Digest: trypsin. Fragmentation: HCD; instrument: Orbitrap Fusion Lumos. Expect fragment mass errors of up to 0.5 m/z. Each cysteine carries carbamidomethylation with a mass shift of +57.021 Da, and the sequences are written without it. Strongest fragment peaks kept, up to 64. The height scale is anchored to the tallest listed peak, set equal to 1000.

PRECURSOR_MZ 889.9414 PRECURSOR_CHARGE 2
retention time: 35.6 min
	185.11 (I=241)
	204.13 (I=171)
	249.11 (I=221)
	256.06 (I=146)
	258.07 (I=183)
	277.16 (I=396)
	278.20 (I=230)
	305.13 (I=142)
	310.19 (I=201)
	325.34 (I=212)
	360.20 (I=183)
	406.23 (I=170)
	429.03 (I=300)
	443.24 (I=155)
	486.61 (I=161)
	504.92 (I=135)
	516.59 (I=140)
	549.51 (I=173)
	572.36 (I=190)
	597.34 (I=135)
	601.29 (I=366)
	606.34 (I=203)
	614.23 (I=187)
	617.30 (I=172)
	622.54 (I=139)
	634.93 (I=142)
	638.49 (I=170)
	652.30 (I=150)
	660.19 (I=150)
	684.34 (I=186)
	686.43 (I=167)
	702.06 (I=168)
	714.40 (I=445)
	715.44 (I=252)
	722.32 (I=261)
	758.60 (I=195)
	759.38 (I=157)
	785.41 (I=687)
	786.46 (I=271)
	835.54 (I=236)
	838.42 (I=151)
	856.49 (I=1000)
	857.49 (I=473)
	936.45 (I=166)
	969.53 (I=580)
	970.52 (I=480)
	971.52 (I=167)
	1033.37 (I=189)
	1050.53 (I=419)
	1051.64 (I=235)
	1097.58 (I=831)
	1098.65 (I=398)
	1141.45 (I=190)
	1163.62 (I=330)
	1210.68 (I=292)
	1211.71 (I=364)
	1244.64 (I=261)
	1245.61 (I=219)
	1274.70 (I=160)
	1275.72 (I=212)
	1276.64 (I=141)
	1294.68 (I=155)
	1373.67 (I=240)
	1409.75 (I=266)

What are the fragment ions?
204.13 y2, 305.13 y3, 310.19 b3, 406.23 y4, 549.51 b10++, 601.29 b5, 686.43 a6, 714.40 b6, 715.44 b6 iso1, 785.41 b7, 786.46 b7 iso1, 838.42 b8-H2O, 856.49 b8, 857.49 b8 iso1, 969.53 b9, 1097.58 b10, 1098.65 b10 iso1, 1244.64 b11, 1245.61 b11 iso1, 1373.67 b12

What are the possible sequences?
TAHYQLAALQFETTAN [almost certain, 99%]

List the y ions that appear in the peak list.
y2, y3 and y4.

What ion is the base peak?
m/z 856.49 is due to b8, that is, the first 8 residues (TAHYQLAA), charge 1+.

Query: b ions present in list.
b3, b5, b6, b7, b8, b9, b10, b11 and b12.

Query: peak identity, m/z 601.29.
The annotation at m/z 601.29 is b5, which stands for the first 5 residues (TAHYQ), charge 1+.